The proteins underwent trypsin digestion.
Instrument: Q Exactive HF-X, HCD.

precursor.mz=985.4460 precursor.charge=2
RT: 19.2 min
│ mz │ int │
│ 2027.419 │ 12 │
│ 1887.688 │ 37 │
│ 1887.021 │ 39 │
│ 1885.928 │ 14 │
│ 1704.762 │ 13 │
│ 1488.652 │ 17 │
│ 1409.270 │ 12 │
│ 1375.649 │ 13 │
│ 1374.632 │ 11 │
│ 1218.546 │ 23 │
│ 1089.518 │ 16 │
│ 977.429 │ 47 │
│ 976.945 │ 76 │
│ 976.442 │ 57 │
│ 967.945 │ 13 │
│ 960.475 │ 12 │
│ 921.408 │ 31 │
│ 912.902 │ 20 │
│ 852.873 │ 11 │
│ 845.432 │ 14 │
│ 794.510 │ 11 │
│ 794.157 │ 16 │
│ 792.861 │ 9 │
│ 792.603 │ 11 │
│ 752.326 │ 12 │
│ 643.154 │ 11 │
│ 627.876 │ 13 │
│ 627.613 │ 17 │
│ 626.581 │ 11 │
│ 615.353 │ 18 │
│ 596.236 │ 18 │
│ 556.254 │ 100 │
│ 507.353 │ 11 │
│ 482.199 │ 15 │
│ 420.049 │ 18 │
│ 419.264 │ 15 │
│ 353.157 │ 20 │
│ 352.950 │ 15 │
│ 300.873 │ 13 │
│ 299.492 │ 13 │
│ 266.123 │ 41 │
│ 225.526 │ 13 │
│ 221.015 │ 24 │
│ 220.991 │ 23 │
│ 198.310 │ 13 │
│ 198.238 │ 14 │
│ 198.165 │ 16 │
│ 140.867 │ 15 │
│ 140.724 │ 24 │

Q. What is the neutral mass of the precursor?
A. It is 1968.877 Da, since (m/z − 1.00728) × 2 gives that value.

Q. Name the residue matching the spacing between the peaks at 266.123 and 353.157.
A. gap=87.034; residue=serine (S); residue mass=87.032

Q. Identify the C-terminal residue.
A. That is lysine (K).

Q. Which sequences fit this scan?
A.
1) AGHSENGVEEDTEGRTGPK, probability 0.99

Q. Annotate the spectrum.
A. 266.12 -> b(3); 353.16 -> b(4); 482.20 -> b(5); 596.24 -> b(6); 615.35 -> y(6); 752.33 -> b(8); 845.43 -> y(8); 852.87 -> y(16) 2+; 912.90 -> y(17)-NH3 2+; 921.41 -> y(17) 2+; 960.48 -> y(9); 976.44 -> precursor-H2O 2+; 976.95 -> precursor-NH3 2+; 1089.52 -> y(10); 1218.55 -> y(11); 1374.63 -> y(13); 1488.65 -> y(14); 1704.76 -> y(16)